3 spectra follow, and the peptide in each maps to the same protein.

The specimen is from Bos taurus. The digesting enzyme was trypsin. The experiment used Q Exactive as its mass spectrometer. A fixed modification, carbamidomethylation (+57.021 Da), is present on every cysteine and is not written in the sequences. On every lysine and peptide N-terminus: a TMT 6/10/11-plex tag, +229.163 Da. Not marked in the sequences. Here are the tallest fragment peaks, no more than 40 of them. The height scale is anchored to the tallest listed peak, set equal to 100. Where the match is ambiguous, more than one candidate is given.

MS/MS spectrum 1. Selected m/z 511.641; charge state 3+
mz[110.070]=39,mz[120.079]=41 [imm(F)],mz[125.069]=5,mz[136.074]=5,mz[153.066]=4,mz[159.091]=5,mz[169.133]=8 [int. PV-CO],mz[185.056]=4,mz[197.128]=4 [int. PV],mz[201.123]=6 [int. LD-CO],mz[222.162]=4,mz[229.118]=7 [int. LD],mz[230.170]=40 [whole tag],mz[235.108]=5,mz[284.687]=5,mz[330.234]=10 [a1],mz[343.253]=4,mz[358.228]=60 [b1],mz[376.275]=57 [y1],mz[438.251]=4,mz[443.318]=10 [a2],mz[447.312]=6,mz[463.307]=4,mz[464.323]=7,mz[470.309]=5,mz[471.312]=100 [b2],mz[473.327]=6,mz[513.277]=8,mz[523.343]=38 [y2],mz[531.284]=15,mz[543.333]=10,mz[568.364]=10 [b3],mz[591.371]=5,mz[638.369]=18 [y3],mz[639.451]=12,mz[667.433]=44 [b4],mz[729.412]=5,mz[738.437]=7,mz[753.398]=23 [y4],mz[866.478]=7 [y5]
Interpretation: QLPVLDDFK 99%

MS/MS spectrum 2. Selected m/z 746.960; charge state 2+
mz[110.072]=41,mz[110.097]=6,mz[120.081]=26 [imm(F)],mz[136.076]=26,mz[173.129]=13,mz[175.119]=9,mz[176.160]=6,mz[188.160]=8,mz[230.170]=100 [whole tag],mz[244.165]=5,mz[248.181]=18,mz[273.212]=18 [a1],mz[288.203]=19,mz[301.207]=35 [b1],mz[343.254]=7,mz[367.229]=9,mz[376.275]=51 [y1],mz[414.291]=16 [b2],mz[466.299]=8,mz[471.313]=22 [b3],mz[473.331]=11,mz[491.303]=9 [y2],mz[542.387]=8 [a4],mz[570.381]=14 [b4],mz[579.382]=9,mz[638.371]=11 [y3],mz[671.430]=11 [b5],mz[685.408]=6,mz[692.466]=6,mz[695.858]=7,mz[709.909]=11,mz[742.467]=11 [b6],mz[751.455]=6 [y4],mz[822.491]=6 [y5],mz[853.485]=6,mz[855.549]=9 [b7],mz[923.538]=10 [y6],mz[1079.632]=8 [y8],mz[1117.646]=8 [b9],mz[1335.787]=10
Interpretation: ALGVTALFDK 99%

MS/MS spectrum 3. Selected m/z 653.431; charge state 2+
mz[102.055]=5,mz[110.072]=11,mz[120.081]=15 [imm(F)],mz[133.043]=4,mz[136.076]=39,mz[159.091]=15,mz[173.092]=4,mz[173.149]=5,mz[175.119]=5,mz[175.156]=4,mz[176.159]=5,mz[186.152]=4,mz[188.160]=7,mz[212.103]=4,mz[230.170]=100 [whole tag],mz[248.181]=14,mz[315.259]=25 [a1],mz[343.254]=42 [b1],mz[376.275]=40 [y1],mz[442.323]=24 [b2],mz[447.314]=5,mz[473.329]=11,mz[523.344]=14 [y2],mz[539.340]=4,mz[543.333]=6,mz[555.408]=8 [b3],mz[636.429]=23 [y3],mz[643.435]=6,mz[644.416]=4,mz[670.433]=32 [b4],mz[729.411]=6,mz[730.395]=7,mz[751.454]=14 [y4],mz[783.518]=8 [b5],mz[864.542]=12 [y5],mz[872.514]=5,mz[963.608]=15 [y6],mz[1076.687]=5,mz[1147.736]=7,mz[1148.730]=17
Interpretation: IVIDLFK 99%

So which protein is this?
Serpin family D member 1 (SERPIND1, F6R4P6).

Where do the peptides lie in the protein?
QLPVLDDFK (296-304), ALGVTALFDK (478-487), IVIDLFK (499-505).

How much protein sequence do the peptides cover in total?
Sequence coverage: 26/566 residues, 5%.